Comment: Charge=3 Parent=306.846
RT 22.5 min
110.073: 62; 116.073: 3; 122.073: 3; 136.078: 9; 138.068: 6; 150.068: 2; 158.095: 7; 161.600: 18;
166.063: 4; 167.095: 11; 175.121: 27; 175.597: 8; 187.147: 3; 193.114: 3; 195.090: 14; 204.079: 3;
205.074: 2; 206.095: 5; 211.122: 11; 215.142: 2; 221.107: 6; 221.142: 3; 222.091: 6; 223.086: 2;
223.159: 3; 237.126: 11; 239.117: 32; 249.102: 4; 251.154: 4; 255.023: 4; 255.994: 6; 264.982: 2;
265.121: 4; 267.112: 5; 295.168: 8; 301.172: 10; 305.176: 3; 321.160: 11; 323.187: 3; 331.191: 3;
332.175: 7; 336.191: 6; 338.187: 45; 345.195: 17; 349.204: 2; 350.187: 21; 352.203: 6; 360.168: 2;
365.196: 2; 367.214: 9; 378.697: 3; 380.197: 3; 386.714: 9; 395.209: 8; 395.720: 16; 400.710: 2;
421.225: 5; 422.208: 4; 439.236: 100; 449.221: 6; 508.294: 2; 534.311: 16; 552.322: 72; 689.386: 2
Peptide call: KTHLTYR (confidence 99%)
Modified residues: none | Elemental formula: C41H67N13O11 | Precursor neutral mass: 917.516 Da | Residues whose order the peaks leave open: none
Fragment assignments: immonium H (110.073), immonium Y (136.078), y1-NH3 (158.095), y1 (175.121), b3-NH3++ (175.597), int. LT-CO (187.147), int. TH-CO (211.122), int. LT (215.142), int. TH-H2O (221.107), int. HL-CO (223.159), int. TY-CO (237.126), int. TH (239.117), int. HL (251.154), int. TY (265.121), precursor-NH3+++ (301.172), y2-NH3 (321.160), y5-H2O++ (336.191), y2 (338.187), y5++ (345.195), b3-H2O (349.204), b3-NH3 (350.187), int. THL (352.203), b3 (367.214), y6-H2O++ (386.714), y6++ (395.720), y3-H2O (421.225), y3-NH3 (422.208), y3 (439.236), y4-H2O (534.311), y4 (552.322), y5 (689.386)

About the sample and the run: organism=Homo sapiens. The enzyme used for digestion was trypsin. MS2 fragmentation method: HCD.